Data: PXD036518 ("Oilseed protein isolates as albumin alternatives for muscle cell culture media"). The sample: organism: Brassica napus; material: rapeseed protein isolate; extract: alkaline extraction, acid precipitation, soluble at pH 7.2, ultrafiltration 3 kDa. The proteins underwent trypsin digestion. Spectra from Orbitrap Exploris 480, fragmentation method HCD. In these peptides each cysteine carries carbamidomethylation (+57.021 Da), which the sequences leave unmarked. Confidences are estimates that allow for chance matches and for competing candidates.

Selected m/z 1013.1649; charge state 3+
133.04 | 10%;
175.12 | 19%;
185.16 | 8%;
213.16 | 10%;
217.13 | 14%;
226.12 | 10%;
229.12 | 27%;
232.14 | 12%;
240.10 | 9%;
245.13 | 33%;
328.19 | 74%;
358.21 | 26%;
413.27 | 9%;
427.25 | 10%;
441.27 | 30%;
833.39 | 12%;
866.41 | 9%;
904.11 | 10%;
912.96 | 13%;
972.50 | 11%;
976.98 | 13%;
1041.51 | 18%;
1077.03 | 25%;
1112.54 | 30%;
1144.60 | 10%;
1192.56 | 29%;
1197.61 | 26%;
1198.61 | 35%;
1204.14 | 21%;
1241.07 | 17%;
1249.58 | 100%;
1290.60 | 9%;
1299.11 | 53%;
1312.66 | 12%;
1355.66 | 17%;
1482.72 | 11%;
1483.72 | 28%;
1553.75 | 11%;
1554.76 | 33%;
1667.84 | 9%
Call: IDVLVNCAAEQHEVSIDEIEEARLER
Assignment confidence: 99%
Modifications: only the fixed ones
Chemical formula: C127H209N37O47S
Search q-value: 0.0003
Fragment ions: y21^2 at 1249.58, b3 at 328.19, y22^2 at 1299.11, y19^2 at 1112.54, b4 at 441.27, y20^2 at 1192.56, b2 at 229.12, y18^2 at 1077.03, y1 at 175.12, y17^2 at 1041.51, y21-NH3^2 at 1241.07, y23^2 at 1355.66, y15^2 at 912.96, y16^2 at 976.98, b15^2 at 833.39, int DVLV at 427.25, y9 at 1144.60, y23^3 at 904.11, int VL at 213.16, Imm-C(cam) at 133.04, a4 at 413.27, y22-NH3^2 at 1290.60, int VL-CO at 185.16